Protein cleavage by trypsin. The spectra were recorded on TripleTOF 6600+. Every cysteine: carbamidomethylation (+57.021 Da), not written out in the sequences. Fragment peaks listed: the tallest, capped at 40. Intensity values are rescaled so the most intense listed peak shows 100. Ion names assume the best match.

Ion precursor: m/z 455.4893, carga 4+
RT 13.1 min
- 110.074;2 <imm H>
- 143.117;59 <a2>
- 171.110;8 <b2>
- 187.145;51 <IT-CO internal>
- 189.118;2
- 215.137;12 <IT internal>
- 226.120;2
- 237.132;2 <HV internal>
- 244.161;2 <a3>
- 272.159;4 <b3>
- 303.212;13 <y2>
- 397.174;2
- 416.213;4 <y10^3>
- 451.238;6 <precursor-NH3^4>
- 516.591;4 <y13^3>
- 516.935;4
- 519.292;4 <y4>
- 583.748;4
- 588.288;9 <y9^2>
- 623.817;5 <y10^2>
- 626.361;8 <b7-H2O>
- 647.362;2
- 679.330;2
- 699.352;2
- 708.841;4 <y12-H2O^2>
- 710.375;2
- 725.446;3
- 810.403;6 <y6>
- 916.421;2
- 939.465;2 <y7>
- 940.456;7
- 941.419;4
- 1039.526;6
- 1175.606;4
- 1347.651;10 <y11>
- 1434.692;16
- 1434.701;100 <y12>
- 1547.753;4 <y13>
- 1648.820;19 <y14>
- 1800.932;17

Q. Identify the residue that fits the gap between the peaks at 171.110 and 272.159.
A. Delta = 101.049; match: threonine (T) (residue mass 101.048).

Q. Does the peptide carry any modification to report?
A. No, there is none to report.

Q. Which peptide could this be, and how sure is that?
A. GITISTAHVEYQTDKR
Conf.: 99%
Competing matches: none in contention

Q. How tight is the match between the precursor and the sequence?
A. Calculation gives m/z 455.4891, hence an error of +0.5 ppm.

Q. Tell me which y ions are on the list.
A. y2, y4, y6, y7, y9, y10, y11, y12, y13 and y14.

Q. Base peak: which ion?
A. m/z: 1434.701 | Ion: y12 | Description: the last 12 residues (STAHVEYQTDKR), charge 1+